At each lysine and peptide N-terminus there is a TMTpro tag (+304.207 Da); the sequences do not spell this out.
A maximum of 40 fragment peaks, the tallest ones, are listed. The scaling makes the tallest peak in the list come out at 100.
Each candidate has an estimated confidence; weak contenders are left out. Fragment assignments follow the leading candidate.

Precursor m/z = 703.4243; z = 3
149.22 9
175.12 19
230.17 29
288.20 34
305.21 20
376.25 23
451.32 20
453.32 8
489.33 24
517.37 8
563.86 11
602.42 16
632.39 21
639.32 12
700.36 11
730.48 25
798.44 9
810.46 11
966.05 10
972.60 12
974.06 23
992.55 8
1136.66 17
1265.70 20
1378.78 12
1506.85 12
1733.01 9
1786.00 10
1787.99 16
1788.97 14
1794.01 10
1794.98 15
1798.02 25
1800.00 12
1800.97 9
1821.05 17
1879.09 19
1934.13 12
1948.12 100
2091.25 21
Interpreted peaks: 175.12 is y1 +R, 288.20 is y2 +L, 1136.66 is y7, 1265.70 is y8 +E, 1378.78 is y9 +I, 1506.85 is y10 +Q, 810.46 is y11(2+) +L, 1733.01 is y12 +I, 376.25 is b1 +A, 489.33 is b2 +I, 602.42 is b3 +L, 730.48 is b4 +Q, 972.60 is b6 +IE, 1821.05 is b11, 1934.13 is b12 +L, 305.21 is cleaved tag
Top hit: AILQIESEKAELR [99%]
PTMs: only the fixed ones | Share of listed intensity explained: 39% | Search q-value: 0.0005 | Taxon: Mus musculus | Precursor neutral mass: 2107.251 Da | Residues whose order the peaks leave open: S7-E11

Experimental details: The sample is from Mus musculus. The sample: strain: C57BL/6J; genotype: wild type; mixed in run: ages 6, 15, 24 and 30 months. Peptides were generated by digestion with trypsin. Instrument used: Orbitrap Fusion Lumos.